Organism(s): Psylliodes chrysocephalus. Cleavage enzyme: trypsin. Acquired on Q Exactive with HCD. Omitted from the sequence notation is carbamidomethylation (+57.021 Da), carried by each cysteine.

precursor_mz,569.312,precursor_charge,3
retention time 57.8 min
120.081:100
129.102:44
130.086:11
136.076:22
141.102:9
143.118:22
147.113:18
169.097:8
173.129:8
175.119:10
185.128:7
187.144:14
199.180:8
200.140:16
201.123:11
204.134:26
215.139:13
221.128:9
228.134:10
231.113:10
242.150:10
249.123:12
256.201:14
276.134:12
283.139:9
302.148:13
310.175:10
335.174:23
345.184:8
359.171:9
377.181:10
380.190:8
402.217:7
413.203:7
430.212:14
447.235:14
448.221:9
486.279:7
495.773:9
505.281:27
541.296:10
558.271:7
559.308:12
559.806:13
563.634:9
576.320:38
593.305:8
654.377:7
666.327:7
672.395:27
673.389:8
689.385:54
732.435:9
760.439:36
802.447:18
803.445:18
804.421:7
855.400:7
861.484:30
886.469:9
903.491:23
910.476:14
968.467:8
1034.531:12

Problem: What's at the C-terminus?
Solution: K, that is, lysine.

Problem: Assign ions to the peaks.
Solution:
mz,ion
129.102,y1-H2O
130.086,y1-NH3
136.076,imm. Y
147.113,y1
310.175,y2
345.184,y5++
380.190,internal-LEH
402.217,b7++
430.212,y3-NH3
447.235,y3
541.296,b5-H2O
558.271,y4-H2O
559.308,b5
563.634,prec-NH3+++
654.377,b6-H2O
672.395,b6
802.447,y6
803.445,y6 isotope
886.469,b8-H2O
903.491,y7
1034.531,y8

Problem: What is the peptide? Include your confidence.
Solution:
- KLSETIMTILEHYK, firm, 99%
Likely interfering peptide: GAFTAIAGLMGK (2+), giving y2 204.134, b3 276.134, y3 335.174, b4 377.181, b5 448.221, y5 505.281, y6 576.320, y8 760.439, y9 861.484